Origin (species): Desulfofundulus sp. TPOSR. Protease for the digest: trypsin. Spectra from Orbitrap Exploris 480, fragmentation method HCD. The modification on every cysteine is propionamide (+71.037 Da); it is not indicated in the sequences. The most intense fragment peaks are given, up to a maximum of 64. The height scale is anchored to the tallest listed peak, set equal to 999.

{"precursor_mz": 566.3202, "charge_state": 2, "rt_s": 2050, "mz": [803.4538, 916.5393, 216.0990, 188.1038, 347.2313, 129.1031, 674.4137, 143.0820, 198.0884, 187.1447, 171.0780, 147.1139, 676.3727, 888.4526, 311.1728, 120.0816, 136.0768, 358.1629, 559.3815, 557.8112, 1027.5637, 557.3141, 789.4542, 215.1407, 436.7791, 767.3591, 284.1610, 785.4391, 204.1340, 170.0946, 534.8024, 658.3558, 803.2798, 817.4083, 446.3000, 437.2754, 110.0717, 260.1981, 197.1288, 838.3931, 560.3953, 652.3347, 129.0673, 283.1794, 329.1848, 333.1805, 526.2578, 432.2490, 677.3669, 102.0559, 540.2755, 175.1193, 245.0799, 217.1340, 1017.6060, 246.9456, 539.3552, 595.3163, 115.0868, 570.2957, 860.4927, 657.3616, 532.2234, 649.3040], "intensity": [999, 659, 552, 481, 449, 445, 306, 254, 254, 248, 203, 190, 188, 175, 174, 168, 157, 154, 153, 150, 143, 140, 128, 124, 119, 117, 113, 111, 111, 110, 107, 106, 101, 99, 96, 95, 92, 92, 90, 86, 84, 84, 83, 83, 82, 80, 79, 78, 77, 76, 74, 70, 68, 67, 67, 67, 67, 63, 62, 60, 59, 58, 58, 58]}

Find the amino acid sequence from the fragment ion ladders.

The precursor is at m/z 566.3202, its charge is 2+, and its neutral mass is 1130.626 Da.

y series read C-terminus first; origin at water plus a proton (19.018):
y1 147.1139: +128.0961 = K
y2 260.1981: +113.0842 = L/I
y3 347.2313: +87.0332 = S
y4 446.3000: +99.0687 = V
y5 559.3815: +113.0815 = L/I
y6 674.4137: +115.0322 = D
y7 803.4538: +129.0401 = E
y8 916.5393: +113.0855 = L/I
Delta mass, final y ion to intact peptide (MH+): 215.09 = a gap, perhaps N + T, or Q + S

In the b series, reading runs from the N-terminus and begins at a proton (1.007):
b2 216.0990: +215.0917 = a gap, perhaps N + T, or Q + S
b3 329.1848: +113.0858 = L/I

These steps get as far as [gap 215.0917]LEDLVSLK, leaving the gaps open. Read L as L or I.

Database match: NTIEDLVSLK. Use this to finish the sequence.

Gap 215.0917 -> NT (215.091)
Peptide mass: 1130.618 Da (calculated).

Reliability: confident
Annotated peaks: Imm-E (102.06) | y1-H2O (129.10) | y1 (147.11) | internal TI-CO (187.14) | a2 (188.10) | internal TI-H2O (197.13) | b2-H2O (198.09) | internal TI (215.14) | b2 (216.10) | internal ED (245.08) | y2 (260.20) | b3-H2O (311.17) | b3 (329.18) | y3 (347.23) | internal IED (358.16) | y4 (446.30) | p-H2O++ (557.31) | p-NH3++ (557.81) | y5 (559.38) | y6 (674.41) | y7-H2O (785.44) | y7 (803.45) | y8 (916.54)